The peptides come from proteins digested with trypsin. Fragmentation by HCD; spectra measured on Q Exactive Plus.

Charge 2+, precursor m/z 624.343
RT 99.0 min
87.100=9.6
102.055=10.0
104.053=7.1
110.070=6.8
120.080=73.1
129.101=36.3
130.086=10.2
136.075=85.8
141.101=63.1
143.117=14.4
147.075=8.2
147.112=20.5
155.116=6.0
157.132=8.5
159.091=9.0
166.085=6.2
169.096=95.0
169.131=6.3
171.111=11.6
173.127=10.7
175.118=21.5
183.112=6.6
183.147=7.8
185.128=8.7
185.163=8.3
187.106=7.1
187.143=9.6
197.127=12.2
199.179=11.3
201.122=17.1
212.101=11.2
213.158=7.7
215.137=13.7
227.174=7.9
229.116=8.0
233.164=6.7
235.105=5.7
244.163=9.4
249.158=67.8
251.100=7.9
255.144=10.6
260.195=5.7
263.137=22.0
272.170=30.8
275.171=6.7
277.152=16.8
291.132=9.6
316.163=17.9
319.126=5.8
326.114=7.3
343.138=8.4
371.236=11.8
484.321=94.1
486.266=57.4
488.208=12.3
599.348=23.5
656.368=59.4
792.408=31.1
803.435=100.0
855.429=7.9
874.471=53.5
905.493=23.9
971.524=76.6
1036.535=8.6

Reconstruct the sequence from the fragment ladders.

From precursor m/z 624.343 and charge 2+, the neutral mass comes to 1246.671 Da.

y-ion series, C-terminus onward, starting at 19.018 (water plus a proton):
y1 175.118: +156.100 = R
y2 272.170: +97.052 = P
y3 371.236: +99.066 = V
y4 484.321: +113.085 = L/I
y5 599.348: +115.027 = tentatively D
y6 656.368: +57.020 = G
y7 803.435: +147.067 = F
y8 874.471: +71.036 = A
y9 971.524: +97.053 = P
The whole peptide (MH+) lies 276.15 above the last y ion, matching possibly L/I + Y

Together the steps give [276.15]PAFG[115.027]LVPR, with each open stretch written as its mass. Any L could be I.

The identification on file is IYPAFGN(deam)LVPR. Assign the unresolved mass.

The gap of 276.15 is IY, calculated 276.147.
The gap of 115.027 is N(deam), calculated 115.027.
The whole peptide comes to 1246.671 Da, against 1246.671 measured.

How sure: secure, 99%
Annotation: {"175.118": "y(1)", "272.170": "y(2)", "371.236": "y(3)", "484.321": "y(4)", "599.348": "y(5)", "656.368": "y(6)", "803.435": "y(7)", "874.471": "y(8)", "971.524": "y(9)", "486.266": "y(9)++", "277.152": "b(2)", "255.144": "y(2)-NH3", "249.158": "a(2)", "141.101": "internal-PA-CO", "169.096": "internal-PA", "169.131": "internal-VP-CO", "185.163": "internal-LV-CO", "197.127": "internal-VP", "201.122": "internal-N(deam)L-CO", "213.158": "internal-LV", "229.116": "internal-N(deam)L", "316.163": "internal-PAF", "488.208": "internal-PAFGN(deam)", "120.080": "imm F", "136.075": "imm Y"}